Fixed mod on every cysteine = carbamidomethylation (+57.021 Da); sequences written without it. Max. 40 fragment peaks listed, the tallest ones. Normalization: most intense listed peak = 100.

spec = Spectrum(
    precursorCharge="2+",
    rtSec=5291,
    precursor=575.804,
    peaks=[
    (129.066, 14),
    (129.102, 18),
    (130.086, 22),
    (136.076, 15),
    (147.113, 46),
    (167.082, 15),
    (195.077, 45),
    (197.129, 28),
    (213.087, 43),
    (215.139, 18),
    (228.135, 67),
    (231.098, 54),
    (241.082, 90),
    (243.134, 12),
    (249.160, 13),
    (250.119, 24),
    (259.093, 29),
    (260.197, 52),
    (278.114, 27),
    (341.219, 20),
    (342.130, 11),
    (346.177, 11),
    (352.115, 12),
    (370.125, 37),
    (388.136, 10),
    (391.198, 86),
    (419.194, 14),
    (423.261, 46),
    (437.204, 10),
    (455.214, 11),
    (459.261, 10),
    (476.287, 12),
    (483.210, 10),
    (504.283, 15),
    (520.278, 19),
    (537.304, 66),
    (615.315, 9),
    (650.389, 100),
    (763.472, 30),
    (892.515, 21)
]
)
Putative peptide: EEEILNYLK (0.99)
PTMs: none
Monoisotopic mass: 1149.5918 Da
Share of listed intensity explained: 78%
Protein match: Small ribosomal subunit protein bS16 (rpsP, Q8RDV8)
Protein's organism: Fusobacterium nucleatum
Observed mass: 1149.593 Da
Order taken from the database: none
Ion assignments:
y1: 147.113
y2: 260.197
y3: 423.261
y4: 537.304
y5: 650.389
y6: 763.472
y7: 892.515
b2: 259.093
b3: 388.136
y1-H2O: 129.102
y1-NH3: 130.086
y4-NH3: 520.278
b2-H2O: 241.082
b3-H2O: 370.125
b4-H2O: 483.210
a2: 231.098
int(EI-CO): 215.139
int(LN): 228.135
int(EI): 243.134
int(NY-CO): 250.119
int(NY): 278.114
int(ILN): 341.219
int(LNY): 391.198
int(ILNY): 504.283
immonium Y: 136.076

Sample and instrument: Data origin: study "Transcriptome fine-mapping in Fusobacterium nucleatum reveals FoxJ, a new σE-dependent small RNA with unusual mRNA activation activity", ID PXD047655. Source organism: Fusobacterium nucleatum subsp. nucleatum ATCC 23726. Conditions of this sample: strain: ATCC 23726; material: cells; genome: NZ_CP028109.1. Digestion of the proteins employed trypsin. Mass spectrometer: Orbitrap Fusion. Fragmentation method: HCD.